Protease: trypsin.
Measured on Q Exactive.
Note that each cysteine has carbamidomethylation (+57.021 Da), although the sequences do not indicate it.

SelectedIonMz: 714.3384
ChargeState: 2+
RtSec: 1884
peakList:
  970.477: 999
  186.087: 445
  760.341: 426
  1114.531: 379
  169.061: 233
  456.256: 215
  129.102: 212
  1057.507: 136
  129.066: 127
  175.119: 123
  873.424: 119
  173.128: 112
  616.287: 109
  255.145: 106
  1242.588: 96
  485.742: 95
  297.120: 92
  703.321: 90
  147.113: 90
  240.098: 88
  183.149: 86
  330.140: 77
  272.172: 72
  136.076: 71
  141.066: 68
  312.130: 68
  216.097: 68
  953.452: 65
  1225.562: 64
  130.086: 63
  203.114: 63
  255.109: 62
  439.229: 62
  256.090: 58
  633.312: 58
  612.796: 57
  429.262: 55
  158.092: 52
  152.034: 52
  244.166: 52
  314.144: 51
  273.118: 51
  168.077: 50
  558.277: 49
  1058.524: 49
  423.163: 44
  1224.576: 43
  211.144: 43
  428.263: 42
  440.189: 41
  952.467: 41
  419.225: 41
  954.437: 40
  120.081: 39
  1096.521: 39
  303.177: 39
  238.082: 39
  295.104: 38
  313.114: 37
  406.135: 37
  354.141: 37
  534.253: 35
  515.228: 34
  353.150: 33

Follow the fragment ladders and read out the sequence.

The neutral mass is 1426.662 Da for the 2+ precursor at m/z 714.3384.

Reading from the C-terminal end, the y series starts at water plus a proton (19.018):
y1 175.119: +156.101 = R
y2 272.172: +97.053 = P
y4 456.256: +184.084 = a gap that could be P + S
y5 616.287: +160.031 = C(+57.02)
y6 703.321: +87.034 = S
y7 760.341: +57.020 = G
y8 873.424: +113.083 = L/I
y9 970.477: +97.053 = P
y10 1057.507: +87.030 = S
y11 1114.531: +57.024 = G
y12 1242.588: +128.057 = Q
The gap from the last y ion to the whole peptide (MH+) is 185.08, which corresponds to a gap that could be A + N, or G + Q

b series (read from the N-terminus; start 1.007, a proton):
b2 186.087: +185.080 = a gap that could be A + N, or G + Q
b3 314.144: +128.057 = Q

So far the sequence reads {185.080}QGSPLGSC{184.084}PR, with masses in place of the unread parts. L is written for L/I.

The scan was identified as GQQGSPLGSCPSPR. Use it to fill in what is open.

The gap of 185.080 is GQ, calculated 185.080.
The gap of 184.084 is PS, calculated 184.085.
The peptide's calculated mass is 1426.662 Da.

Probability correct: 99%
Peak labels: y1 175.12; y2 272.17; y4 456.26; y5 616.29; y6 703.32; y7 760.34; y8 873.42; y9 970.48; y9^2 485.74; y10 1057.51; y11 1114.53; y12 1242.59; b2 186.09; b3 314.14; y2-NH3 255.15; y4-NH3 439.23; y9-H2O 952.47; y9-NH3 953.45; y11-H2O 1096.52; y12-H2O 1224.58; y12-NH3 1225.56; y12-H2O^2 612.80; b2-H2O 168.08; b2-NH3 169.06; b3-NH3 297.12; b4-NH3 354.14; b5-H2O 440.19; a2 158.09; internal-PL-CO 183.15; internal-PL 211.14; internal-QGS-H2O 255.11; internal-QGS 273.12; internal-PLGSC 515.23